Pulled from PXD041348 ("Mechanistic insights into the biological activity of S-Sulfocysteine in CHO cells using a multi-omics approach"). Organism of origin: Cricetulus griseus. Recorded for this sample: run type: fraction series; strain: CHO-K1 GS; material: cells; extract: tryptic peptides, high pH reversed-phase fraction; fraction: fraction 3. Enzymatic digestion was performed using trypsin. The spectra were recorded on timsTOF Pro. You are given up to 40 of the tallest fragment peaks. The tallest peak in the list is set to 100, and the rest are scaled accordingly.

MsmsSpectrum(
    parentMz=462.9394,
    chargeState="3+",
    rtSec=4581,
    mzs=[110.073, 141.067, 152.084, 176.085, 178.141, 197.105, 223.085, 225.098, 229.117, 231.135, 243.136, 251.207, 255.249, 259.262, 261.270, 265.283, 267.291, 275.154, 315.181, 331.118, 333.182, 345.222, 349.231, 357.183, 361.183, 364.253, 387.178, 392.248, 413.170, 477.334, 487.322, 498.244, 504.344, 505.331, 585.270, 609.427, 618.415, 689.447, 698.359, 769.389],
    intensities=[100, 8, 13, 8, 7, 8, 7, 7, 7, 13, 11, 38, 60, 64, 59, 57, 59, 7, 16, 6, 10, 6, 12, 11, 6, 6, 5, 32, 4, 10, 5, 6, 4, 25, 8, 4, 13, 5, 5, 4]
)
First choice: [TMTpro]-SILALSHEGR
Probability correct: 99%
PTMs: a TMTpro tag on the N-terminus
Chemical formula: C54[13C]7H104N16[15N]2O18
Error: +0.9 ppm
Share of listed intensity explained: 30%
Cleavages seen: 7 of 9
Observed mass: 1385.796 Da
Residues whose order the peaks leave open: E8-R10
Peaks accounted for: 110.07: immonium H | 392.25: b1 | 505.33: b2 | 618.42: b3 | 477.33: a2 | 585.27: y5 | 361.18: y3 | 498.24: y4 | 364.25: a1 | 487.32: b2-H2O | 698.36: y6 | 689.45: b4 | 769.39: y7